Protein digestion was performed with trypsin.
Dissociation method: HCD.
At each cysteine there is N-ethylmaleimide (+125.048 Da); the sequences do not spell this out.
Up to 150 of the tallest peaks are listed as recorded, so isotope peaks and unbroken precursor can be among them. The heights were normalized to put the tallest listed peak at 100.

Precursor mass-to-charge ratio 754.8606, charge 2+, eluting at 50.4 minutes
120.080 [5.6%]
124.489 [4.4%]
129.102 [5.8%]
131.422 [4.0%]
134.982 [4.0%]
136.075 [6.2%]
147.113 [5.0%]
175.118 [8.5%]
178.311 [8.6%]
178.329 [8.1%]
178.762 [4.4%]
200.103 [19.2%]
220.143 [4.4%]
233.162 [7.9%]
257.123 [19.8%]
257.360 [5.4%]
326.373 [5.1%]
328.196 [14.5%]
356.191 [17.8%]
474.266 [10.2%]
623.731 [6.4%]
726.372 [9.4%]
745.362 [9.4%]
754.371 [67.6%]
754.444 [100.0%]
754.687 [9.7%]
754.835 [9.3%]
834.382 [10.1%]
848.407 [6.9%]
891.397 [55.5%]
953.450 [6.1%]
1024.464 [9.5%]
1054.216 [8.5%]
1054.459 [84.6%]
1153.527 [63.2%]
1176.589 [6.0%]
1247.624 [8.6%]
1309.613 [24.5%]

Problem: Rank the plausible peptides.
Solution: AQGVVYGGGMDLGER 99%

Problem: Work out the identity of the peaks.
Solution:
y1	175.118
y4	474.266
y8	834.382
y9	891.397
y10	1054.459
y11	1153.527
y13	1309.613
b2	200.103
b3	257.123
b4	356.191
a4	328.196
immonium Y	136.075

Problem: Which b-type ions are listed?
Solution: b2, b3 and b4.

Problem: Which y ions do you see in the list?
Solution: y1, y4, y8, y9, y10, y11 and y13.

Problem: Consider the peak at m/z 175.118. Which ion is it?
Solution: The signal at m/z 175.118 is annotated y1: the last residue (R), charge 1+.